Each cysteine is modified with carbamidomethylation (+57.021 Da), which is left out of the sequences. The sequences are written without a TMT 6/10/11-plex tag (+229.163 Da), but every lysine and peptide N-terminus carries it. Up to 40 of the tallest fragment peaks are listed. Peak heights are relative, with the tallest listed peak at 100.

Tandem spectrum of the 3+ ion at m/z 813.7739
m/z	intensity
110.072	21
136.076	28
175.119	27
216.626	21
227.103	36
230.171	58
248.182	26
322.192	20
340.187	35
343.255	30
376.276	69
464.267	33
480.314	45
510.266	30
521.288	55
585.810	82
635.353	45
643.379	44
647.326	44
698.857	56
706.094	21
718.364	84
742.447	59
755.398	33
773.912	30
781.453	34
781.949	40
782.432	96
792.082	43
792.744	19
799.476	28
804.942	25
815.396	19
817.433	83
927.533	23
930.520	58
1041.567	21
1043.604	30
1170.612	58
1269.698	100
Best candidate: IHYVGQNEPELLVAHAYTR
Confidence: 99%
Modifications: only the fixed ones; Formula: C108[13C]4H172N29[15N]O31; Monoisotopic mass: 2438.2909 Da; Error: +3.7 ppm; Matched intensity: 74%; Bonds covered: 14 of 18; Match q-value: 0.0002; From protein: Heme oxygenase 2 (Hmox2, P23711); Observed mass: 2438.300 Da
Explained peaks:
110.072	21	immonium H
136.076	28	immonium Y
175.119	27	y1+
216.626	21	?
227.103	36	int(EP)
230.171	58	intact tag
248.182	26	?
322.192	20	b3++
340.187	35	int(PEL)
343.255	30	b1+
376.276	69	?
464.267	33	b6++
480.314	45	b2+
510.266	30	y4+
521.288	55	b7++
585.810	82	b8++
635.353	45	y11++
643.379	44	b3+
647.326	44	y5+
698.857	56	b10++
706.094	21	?
718.364	84	y6+
742.447	59	b4+
755.398	33	b11++
773.912	30	?
781.453	34	b5-H2O+
781.949	40	?
782.432	96	?
792.082	43	?
792.744	19	?
799.476	28	?
804.942	25	?
815.396	19	?
817.433	83	y7+
927.533	23	b6+
930.520	58	y8+
1041.567	21	b7+
1043.604	30	y9+
1170.612	58	b8+
1269.698	100	y11+

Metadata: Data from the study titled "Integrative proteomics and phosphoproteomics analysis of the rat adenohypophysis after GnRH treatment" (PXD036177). Sample species: Rattus norvegicus. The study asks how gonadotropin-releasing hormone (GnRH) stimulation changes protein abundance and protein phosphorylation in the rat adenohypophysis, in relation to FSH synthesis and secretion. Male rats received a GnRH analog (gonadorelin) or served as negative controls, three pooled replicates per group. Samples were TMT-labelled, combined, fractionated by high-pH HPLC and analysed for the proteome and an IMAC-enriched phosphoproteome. Experimental condition: material: adenohypophysis; multiplexed conditions: negative control and GnRH (gonadorelin) treated. Protease used: trypsin. Precursors were fragmented using HCD; instrument: Q Exactive HF.